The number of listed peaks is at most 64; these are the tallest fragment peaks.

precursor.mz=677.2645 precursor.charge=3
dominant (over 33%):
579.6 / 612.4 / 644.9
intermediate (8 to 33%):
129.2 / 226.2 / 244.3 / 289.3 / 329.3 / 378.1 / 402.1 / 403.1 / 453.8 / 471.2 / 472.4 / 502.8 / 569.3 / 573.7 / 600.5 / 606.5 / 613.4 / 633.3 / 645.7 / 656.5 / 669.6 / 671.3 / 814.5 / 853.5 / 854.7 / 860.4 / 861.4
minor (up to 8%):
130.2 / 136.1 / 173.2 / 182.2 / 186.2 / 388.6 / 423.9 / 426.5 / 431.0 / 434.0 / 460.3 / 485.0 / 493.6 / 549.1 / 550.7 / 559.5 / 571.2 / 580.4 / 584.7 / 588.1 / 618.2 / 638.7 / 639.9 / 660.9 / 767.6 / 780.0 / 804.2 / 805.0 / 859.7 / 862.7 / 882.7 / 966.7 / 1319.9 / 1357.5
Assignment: KAENQNES(ph)S(ph)QGKS(ph)IGGR
Certainty: 0.99
PTMs: phosphorylation on S8, phosphorylation on S9 and phosphorylation on S13
Calculated mass: 2028.7704 Da
Matched intensity: 18%
Cleavages seen: 5 of 16
Residues whose order the peaks leave open: K1-E3, N4-E7, S8-Q10, G11-K12, S13-I14, G15-R17
Fragment annotation: b2-18 (182.2) | y3 (289.3) | b3 (329.3) | y5 (569.3) | b15(3+) or y10-17(2+) (600.5) | b10(2+) (638.7) | precursor-98(3+) (644.9) | y7-98 (656.5) | precursor-18(3+) (671.3) | b7 (814.5)

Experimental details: Origin (species): Homo sapiens. The sample: strain: HEK293T; material: cell lysate, soluble fraction; genotype: overexpression of SFB-tagged TLK1 wild type; treatment: bait SFB-TLK1; time: 24 hours after transfection; medium: DMEM with 10% fetal bovine serum; extract: tandem affinity purification (streptavidin, S-protein). Acquired on Orbitrap Fusion. Low-resolution MS/MS; allow 0.5 m/z on fragment masses.